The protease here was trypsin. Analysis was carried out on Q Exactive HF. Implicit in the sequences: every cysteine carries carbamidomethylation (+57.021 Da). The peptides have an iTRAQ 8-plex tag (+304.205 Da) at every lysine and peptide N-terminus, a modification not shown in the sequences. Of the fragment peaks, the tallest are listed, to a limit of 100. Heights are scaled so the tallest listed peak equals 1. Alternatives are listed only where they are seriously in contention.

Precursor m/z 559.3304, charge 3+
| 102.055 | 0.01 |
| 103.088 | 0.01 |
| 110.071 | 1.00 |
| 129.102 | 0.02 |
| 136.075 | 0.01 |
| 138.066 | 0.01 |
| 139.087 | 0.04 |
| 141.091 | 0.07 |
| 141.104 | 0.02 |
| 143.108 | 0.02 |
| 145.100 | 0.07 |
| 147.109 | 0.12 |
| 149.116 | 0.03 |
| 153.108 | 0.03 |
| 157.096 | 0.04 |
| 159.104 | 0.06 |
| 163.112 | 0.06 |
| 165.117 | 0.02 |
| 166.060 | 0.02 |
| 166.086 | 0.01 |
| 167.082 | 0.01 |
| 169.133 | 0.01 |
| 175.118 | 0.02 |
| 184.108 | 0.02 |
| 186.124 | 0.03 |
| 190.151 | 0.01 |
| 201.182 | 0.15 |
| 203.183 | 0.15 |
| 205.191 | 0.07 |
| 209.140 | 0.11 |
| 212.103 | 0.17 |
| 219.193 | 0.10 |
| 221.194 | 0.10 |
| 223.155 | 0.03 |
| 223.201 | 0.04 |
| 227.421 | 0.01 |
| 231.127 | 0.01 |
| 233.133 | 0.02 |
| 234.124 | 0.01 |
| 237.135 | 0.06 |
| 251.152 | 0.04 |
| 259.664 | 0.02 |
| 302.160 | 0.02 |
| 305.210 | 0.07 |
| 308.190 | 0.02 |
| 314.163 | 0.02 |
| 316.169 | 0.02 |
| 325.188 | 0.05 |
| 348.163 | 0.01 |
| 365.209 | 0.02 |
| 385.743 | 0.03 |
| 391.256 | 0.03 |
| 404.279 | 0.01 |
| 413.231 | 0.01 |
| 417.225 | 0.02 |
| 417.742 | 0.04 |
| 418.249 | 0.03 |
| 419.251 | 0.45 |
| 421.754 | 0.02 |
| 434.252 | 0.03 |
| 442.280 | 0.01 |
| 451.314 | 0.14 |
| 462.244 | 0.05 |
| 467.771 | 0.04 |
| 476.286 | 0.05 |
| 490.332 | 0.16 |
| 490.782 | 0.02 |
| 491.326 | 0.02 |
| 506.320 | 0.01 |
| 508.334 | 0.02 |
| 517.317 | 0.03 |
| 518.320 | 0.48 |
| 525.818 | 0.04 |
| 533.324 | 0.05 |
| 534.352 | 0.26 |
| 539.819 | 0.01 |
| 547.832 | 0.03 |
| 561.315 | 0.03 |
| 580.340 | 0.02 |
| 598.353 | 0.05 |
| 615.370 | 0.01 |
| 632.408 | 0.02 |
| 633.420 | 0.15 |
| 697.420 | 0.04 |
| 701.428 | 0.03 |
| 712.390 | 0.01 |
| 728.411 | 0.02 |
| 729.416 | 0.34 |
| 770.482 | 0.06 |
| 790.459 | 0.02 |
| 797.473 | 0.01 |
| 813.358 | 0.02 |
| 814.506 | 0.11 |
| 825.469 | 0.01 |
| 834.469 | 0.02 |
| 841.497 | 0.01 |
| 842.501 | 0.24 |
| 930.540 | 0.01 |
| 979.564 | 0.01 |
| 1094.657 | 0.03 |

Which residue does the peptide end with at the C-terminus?
That is lysine (K).

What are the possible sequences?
{"NVPNLHVM(ox)K": "near certain"}

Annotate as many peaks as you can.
{"451.314": "y1", "598.353": "y2", "697.420": "y3", "834.469": "y4", "417.742": "y4^2", "419.251": "b1", "518.320": "b2", "615.370": "b3", "729.416": "b4", "842.501": "b5", "979.564": "b6", "539.819": "b7^2", "534.352": "y2-64", "580.340": "y2-18", "633.420": "y3-64", "770.482": "y4-64", "385.743": "y4-64^2", "930.540": "y5-17", "1094.657": "y7-64", "712.390": "b4-17", "825.469": "b5-17", "391.256": "a1", "490.332": "a2", "814.506": "a5", "184.108": "internal PN-28", "209.140": "internal HV-28", "212.103": "internal PN", "237.135": "internal HV", "325.188": "internal PNL", "462.244": "internal PNLH", "561.315": "internal PNLHV", "110.071": "H immonium", "305.210": "cleaved tag"}